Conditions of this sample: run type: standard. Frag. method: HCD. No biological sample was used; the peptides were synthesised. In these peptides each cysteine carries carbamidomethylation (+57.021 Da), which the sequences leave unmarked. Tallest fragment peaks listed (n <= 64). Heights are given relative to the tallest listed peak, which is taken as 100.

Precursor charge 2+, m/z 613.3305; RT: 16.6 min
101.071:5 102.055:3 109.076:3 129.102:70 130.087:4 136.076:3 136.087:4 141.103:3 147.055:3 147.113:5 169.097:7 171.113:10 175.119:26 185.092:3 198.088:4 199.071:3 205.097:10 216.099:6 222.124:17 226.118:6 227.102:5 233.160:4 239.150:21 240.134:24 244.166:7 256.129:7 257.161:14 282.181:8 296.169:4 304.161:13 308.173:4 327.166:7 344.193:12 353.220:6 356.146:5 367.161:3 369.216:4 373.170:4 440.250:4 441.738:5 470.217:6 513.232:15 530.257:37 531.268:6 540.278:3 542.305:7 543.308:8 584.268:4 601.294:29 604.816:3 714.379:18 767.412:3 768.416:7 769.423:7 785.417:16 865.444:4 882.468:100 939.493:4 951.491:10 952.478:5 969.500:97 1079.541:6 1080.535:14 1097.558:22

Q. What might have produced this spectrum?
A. KQSPALAPEER
ID confidence: 0.99

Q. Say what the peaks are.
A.
101.07 Imm-Q
102.06 Imm-E
141.10 PA-CO internal
169.10 PA internal
175.12 y_1
185.09 SP internal
198.09 QS-H2O internal
216.10 QS internal
227.10 PE internal
239.15 b_2-H2O
240.13 b_2-NH3
256.13 SPA internal
257.16 b_2
282.18 PAL internal
304.16 y_2
327.17 b_3-NH3
344.19 b_3
353.22 PALA internal
356.15 PEE internal
369.22 SPAL internal
441.74 y_8^2
513.23 y_4-NH3
530.26 y_4
540.28 y_10-H2O^2
584.27 y_5-NH3
601.29 y_5
604.82 p-NH3^2
714.38 y_6
767.41 y_7-H2O
785.42 y_7
865.44 y_8-NH3
882.47 y_8
951.49 y_9-H2O
952.48 y_9-NH3
969.50 y_9
1079.54 y_10-H2O
1080.54 y_10-NH3
1097.56 y_10

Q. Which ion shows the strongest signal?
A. That's y_8 at m/z 882.468, in other words the last 8 residues (PALAPEER), charge 1+.

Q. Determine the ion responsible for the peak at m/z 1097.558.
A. m/z 1097.558 corresponds to y_10, i.e. the last 10 residues (QSPALAPEER), charge 1+.

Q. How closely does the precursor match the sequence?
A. The calculated m/z is 613.3304, so the error is +0.2 ppm.

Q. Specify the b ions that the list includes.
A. b2 and b3.